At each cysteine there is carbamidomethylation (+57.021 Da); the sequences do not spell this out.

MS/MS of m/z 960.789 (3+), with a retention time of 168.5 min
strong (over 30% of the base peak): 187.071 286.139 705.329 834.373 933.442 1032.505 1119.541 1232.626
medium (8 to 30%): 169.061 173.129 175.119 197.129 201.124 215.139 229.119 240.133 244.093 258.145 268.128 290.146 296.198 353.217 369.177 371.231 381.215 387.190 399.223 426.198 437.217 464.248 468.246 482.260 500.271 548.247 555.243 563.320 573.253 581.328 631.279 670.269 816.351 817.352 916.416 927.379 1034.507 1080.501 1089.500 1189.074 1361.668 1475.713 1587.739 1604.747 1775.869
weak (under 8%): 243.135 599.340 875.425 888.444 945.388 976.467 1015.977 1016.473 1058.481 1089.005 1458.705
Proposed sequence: no peptide assigned
Neutral mass: 2879.345 Da

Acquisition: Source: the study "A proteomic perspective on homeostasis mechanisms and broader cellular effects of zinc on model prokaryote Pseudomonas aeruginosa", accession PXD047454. The sample material stems from Pseudomonas aeruginosa PAO1. Sample conditions: material: cells; medium: M9 minimal medium; time: 16 h (mid-log phase). For digestion, trypsin was used. Analysis was carried out on Q Exactive.